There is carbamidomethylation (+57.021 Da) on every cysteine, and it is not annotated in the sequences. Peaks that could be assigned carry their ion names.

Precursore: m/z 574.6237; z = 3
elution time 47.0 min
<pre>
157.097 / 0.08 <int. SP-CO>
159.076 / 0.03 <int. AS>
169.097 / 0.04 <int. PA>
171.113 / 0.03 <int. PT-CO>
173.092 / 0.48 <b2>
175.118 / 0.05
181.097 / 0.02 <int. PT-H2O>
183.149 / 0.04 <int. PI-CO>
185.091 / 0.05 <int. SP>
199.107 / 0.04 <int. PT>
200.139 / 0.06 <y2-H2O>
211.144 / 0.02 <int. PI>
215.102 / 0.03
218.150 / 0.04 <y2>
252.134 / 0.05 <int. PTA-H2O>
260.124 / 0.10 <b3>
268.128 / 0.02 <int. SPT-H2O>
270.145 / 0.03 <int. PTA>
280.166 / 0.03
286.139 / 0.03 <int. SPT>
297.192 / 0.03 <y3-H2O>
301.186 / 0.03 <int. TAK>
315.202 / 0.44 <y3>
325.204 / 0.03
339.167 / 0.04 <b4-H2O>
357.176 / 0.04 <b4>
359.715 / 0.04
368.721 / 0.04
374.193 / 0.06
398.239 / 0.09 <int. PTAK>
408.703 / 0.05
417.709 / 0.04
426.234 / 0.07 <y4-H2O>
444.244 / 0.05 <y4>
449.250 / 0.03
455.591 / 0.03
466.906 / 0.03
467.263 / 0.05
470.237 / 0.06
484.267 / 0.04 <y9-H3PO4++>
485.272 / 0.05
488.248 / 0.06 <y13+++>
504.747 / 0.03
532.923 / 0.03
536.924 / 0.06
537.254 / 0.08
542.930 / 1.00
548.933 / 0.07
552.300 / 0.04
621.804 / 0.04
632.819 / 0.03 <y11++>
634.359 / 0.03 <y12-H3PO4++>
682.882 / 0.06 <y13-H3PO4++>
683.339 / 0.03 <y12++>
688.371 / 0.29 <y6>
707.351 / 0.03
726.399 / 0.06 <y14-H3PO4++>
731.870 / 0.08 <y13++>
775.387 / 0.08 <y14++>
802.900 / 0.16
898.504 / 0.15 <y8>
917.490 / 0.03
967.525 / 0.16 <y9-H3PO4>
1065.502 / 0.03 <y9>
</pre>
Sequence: TASPTAKS(ph)PIIMEPAK [very strong, 99%]
Intensity explained: 58%
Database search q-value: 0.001
Protein match: Neurofilament protein (NF220, Q25388)
Order not shown by the fragments: T1-A2, A6-K7, P9-I10, I11-M12, A15-K16

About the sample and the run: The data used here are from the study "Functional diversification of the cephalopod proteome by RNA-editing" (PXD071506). The study's record names Homo sapiens and Doryteuthis pealeii. Proteins were digested with trypsin. Acquisition details: instrument Orbitrap Exploris 480, fragmentation HCD.